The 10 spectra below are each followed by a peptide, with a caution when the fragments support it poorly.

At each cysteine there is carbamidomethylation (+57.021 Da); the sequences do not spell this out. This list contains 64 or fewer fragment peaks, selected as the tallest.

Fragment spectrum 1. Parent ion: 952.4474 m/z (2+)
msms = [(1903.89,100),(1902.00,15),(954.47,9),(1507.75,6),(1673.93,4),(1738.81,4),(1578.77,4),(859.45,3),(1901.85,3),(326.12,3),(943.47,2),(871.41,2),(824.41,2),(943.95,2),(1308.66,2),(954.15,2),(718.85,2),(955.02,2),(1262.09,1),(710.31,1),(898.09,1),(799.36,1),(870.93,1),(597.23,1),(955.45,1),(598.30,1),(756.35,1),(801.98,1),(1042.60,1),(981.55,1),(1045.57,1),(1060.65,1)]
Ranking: {"HMGLFDHAAK(+86.04)IEAACF": "40%", "something else": "60%"}
Observed mass: 1902.880 Da
Marked peaks:
1903.89  precursor
1507.75  b13
1738.81  b15
1578.77  b14
326.12  y2
943.95  precursor-NH3++
718.85  b12++
710.31  y6
597.23  y5

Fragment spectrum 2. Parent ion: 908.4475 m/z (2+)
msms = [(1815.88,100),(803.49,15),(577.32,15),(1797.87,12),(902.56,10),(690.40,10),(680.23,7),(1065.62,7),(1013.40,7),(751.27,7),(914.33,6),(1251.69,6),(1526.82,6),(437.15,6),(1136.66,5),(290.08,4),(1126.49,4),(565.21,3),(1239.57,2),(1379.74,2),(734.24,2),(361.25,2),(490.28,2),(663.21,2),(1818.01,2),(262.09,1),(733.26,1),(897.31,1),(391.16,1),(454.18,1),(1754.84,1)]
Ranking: {"CEFQDAYVLLSEK(+86.04)K": "90%"}
Modified residues: hydroxyisobutyrylation on K13 | Molecular formula: C81H126N18O27S | Calculated monoisotopic mass: 1814.8761 Da | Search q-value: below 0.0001 | Observed mass: 1814.880 Da
Marked peaks:
1815.88  precursor
803.49  y6
577.32  y4
902.56  y7
690.40  y5
680.23  b5
1065.62  y8
1013.40  b8
751.27  b6
914.33  b7
1251.69  y10
1526.82  y12
437.15  b3
1136.66  y9
290.08  b2
1126.49  b9
565.21  b4
1239.57  b10
1379.74  y11
734.24  b6-NH3
361.25  y2
490.28  y3
663.21  b5-NH3
262.09  a2
733.26  b6-H2O
897.31  b7-NH3
391.16  internal FQD

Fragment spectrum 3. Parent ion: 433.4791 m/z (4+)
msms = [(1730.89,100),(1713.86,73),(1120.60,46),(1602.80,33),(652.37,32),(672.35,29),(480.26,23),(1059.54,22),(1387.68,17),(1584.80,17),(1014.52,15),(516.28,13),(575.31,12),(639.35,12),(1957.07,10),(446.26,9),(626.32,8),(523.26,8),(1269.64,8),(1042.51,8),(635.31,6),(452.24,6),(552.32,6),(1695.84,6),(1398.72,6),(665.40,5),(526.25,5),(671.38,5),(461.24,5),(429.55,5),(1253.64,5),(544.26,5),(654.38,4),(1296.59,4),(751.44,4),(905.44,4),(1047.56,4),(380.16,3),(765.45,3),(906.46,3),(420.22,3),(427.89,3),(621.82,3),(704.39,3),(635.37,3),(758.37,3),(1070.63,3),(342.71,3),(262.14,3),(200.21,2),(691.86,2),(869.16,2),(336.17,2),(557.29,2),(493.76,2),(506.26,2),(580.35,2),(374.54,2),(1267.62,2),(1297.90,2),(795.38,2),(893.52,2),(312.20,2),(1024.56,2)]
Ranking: {"KDVHMPK(+86.04)HPELADK": "90%"}
Modified residues: hydroxyisobutyrylation on K7 | Molecular formula: C76H123N21O23S | Calculated monoisotopic mass: 1729.8821 Da | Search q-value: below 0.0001 | Observed mass: 1729.887 Da
Marked peaks:
1730.89  precursor
1120.60  y9
1602.80  y13
672.35  y6
480.26  b4
1059.54  b8
1584.80  b13
575.31  y5
446.26  y4
626.32  y10++
1042.51  b8-NH3
1398.72  b11
526.25  internal PELAD
905.44  b7-NH3
262.14  y2
557.29  y5-H2O
1267.62  b10-H2O

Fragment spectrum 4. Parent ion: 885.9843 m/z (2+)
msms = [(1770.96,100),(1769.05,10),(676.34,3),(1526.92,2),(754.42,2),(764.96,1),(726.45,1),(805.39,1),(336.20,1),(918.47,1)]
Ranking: {"HVVFGK(+86.04)VLEGMDVVR": "40%", "something else": "60%"}
Observed mass: 1769.954 Da
Marked peaks:
1770.96  precursor
676.34  y6
754.42  b6
805.39  y7
336.20  b3
918.47  y8

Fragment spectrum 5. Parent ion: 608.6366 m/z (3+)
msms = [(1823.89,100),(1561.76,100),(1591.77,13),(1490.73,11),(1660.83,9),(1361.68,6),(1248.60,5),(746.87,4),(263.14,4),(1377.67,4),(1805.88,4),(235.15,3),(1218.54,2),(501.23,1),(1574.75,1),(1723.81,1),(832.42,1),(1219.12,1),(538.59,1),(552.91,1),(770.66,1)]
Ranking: {"YVAEIEKEK(+86.04)EENEK": "20%", "YVAEIEK(+86.04)EKEENEK": "15%", "something else": "65%"}
Observed mass: 1822.888 Da
Marked peaks, taking the likeliest candidate:
1823.89  precursor
1561.76  y12
1490.73  y11
1660.83  y13
1361.68  y10
1248.60  y9
263.14  b2
235.15  a2
501.23  y4-H2O

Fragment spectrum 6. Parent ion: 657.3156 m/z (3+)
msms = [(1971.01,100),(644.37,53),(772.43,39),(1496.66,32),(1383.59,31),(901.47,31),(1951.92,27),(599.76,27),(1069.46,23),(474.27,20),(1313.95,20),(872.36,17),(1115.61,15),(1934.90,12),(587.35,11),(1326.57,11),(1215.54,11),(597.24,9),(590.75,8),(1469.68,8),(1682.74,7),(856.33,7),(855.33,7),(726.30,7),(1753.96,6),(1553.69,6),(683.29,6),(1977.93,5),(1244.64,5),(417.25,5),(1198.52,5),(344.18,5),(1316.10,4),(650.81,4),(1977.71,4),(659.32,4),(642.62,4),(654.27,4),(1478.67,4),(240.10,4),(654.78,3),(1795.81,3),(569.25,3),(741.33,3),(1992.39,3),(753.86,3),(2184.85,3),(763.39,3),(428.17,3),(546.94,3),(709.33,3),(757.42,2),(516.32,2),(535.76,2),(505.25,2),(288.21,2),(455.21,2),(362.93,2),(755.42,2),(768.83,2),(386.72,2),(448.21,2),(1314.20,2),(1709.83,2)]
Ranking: {"HAEQMEEK(+86.04)EQGLGELR": "90%"}
Modified residues: hydroxyisobutyrylation on K8 | Molecular formula: C81H132N24O31S | Calculated monoisotopic mass: 1968.9211 Da | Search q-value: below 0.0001 | Observed mass: 1968.925 Da
Marked peaks:
644.37  y6
772.43  y7
1496.66  b12
1383.59  b11
901.47  y8
599.76  b9++
1069.46  b8
474.27  y4
1115.61  y9
587.35  y5
1326.57  b10
597.24  b5
590.75  b9-H2O++
1682.74  b14
855.33  b7
726.30  b6
1553.69  b13
683.29  b11-H2O++
1244.64  y10
417.25  y3
1198.52  b9
344.18  internal EK(+86.04)
1478.67  b12-H2O
654.78  b10-H2O++
1795.81  b15
569.25  a5
428.17  b7++
288.21  y2
755.42  y7-NH3
768.83  b13-NH3++
386.72  y7++

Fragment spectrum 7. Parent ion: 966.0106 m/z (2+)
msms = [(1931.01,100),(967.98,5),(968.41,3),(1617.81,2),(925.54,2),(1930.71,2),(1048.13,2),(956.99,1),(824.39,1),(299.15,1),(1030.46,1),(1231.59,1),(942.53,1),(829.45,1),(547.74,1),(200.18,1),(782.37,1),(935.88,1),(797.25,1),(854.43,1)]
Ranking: {"LLSK(+86.04)TAELSLDQFHDK": "30%", "LLSKTAELSLDQFHDK(+86.04)": "10%", "something else": "60%"}
Observed mass: 1930.007 Da
Marked peaks, taking the likeliest candidate:
1931.01  precursor
1617.81  y13
925.54  b8-NH3
956.99  precursor-H2O++
1231.59  y10
829.45  b7

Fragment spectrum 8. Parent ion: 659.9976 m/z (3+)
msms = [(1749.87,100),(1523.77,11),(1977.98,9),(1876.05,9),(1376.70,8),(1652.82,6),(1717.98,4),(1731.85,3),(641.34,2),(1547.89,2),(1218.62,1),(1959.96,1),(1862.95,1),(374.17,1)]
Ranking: {"DLPEFGTQGGVHVHK(+86.04)DR": "35%", "something else": "65%"}
Observed mass: 1976.971 Da
Marked peaks:
1749.87  y15
1523.77  y13
1977.98  precursor
1376.70  y12
1652.82  y14
1731.85  y15-H2O
641.34  y4
1218.62  y10
1862.95  y16
374.17  internal PEF

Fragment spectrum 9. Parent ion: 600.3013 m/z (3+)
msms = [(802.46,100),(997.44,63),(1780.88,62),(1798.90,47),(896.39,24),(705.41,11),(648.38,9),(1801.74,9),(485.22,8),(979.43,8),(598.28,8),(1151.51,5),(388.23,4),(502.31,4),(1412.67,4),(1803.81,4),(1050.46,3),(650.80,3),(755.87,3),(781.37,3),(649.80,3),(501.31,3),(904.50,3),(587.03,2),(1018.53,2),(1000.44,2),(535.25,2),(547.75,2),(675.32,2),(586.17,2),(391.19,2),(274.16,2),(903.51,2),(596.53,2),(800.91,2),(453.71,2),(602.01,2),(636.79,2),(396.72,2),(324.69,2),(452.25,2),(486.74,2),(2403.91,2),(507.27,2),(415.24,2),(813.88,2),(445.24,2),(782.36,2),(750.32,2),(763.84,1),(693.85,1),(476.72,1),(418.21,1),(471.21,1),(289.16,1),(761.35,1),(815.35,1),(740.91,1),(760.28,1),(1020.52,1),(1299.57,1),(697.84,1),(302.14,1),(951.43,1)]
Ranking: {"HPVSCK(+72.02)DTPGFIVNR": "90%"}
Modified residues: lactylation on K6 | Molecular formula: C78H123N23O24S | Calculated monoisotopic mass: 1797.8832 Da | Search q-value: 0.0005 | Observed mass: 1797.882 Da
Marked peaks:
802.46  y7
997.44  b8
1798.90  precursor
896.39  b7
705.41  y6
648.38  y5
979.43  b8-H2O
1151.51  b10
388.23  y3
755.87  b13++
781.37  b6
649.80  b11++
501.31  y4
1018.53  y9
547.75  b9++
391.19  b6++
903.51  y8
324.69  y5++
452.25  y8++
289.16  y2
697.84  b12-NH3++

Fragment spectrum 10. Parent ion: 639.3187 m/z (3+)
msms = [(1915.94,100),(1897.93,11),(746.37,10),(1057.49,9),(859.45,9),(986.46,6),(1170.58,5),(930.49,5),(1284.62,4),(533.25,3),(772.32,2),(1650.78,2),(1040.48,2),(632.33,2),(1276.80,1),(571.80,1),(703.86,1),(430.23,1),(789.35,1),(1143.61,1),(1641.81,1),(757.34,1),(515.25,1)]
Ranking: {"KHEDFDK(+86.04)AINVQEEK": "90%"}
Modified residues: hydroxyisobutyrylation on K7 | Molecular formula: C83H130N22O30 | Calculated monoisotopic mass: 1914.9323 Da | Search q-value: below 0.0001 | Observed mass: 1914.934 Da
Marked peaks:
1915.94  precursor
746.37  y6
1057.49  b8
859.45  y7
986.46  b7
1170.58  b9
930.49  y8
1284.62  b10
533.25  y4
772.32  b6
1650.78  y13
632.33  y5
703.86  y11++
430.23  y7++

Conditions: The material is from Mus musculus. Digested with trypsin. Measurements were performed with timsTOF Pro as the instrument. Multiply charged fragments may be listed at their singly charged m/z, since the data were charge-deconvoluted.